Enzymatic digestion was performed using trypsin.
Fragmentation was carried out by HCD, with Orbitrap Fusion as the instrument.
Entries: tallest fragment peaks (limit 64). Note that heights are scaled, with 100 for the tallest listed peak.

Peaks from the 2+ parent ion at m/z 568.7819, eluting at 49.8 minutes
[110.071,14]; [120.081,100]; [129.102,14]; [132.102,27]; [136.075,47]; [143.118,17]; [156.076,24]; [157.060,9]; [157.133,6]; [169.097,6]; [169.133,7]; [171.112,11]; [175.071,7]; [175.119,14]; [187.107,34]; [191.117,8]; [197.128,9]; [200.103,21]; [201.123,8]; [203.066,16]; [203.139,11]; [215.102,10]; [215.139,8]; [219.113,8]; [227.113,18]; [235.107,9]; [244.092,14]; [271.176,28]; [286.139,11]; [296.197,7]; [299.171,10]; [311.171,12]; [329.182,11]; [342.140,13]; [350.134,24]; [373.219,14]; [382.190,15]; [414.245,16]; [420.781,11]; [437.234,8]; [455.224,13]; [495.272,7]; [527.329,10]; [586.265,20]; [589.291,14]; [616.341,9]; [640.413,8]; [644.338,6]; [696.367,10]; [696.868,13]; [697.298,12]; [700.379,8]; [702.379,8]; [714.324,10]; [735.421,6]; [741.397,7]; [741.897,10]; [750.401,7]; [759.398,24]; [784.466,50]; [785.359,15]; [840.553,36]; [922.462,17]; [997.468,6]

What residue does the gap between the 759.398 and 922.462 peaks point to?
Here the gap is 163.064, a match for tyrosine (Y) with its residue mass of 163.063.

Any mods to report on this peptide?
Modifications to report: none.

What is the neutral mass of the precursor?
It comes to 1135.549 Da, via (m/z − 1.00728) × 2.

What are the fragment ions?
175.119 y1 +R, 589.291 y5, 702.379 y6 +I, 759.398 y7 +G, 922.462 y8 +Y, 215.102 b2 +DV, 271.176 y2-NH3, 187.107 a2, 286.139 internal GID, 136.075 immonium Y

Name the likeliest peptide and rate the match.
DVYGIDDALR
Confidence: confident, 99%

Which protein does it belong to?
Glutamate 5-kinase (proB, P0A7B7), residues 190 to 199.